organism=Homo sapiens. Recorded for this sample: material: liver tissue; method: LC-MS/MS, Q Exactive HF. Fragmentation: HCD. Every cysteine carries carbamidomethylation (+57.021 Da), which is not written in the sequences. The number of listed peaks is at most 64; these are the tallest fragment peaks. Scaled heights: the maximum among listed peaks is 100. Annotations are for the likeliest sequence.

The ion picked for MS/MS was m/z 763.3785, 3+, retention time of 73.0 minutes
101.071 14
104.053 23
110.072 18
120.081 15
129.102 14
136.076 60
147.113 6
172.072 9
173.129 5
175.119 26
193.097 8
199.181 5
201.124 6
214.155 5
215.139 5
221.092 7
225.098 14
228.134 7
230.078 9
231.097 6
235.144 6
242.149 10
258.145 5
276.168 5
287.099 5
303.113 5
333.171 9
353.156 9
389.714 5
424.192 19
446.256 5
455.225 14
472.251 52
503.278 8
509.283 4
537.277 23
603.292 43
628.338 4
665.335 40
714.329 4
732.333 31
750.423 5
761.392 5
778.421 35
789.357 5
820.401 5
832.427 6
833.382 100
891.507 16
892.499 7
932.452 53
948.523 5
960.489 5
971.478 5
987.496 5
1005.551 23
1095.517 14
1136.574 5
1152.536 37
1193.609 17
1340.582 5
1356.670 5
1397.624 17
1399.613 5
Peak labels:
  101.071 immonium Q
  104.053 immonium M
  110.072 immonium H
  136.076 immonium Y
  173.129 int VT-CO
  175.119 y1
  193.097 int GY-CO
  201.124 int VT
  214.155 int IQ-CO
  221.092 int GY
  225.098 b2
  228.134 int LGG
  231.097 int TE
  242.149 int IQ
  303.113 int GGMG
  333.171 b6 2+
  353.156 b3
  389.714 b7 2+
  424.192 b4
  446.256 b8 2+
  455.225 y4-NH3
  472.251 y4
  503.278 b10 2+
  509.283 a5
  537.277 b5
  603.292 y5
  665.335 b6
  714.329 y6-H2O
  732.333 y6
  750.423 a7
  761.392 b7-NH3
  778.421 b7
  833.382 y7
  891.507 b8
  932.452 y8
  948.523 b9
  1005.551 b10
  1095.517 y9
  1152.536 y10
  1193.609 b12
  1340.582 y12
  1356.670 b13
  1397.624 y13
Top hit: SHQAIQILGGMGYVTEMPAER
Confidence: 99%
Monoisotopic mass: 2287.1089 Da
Precursor mass error: +2.1 ppm
Order taken from the database: S1-H2, P18-E20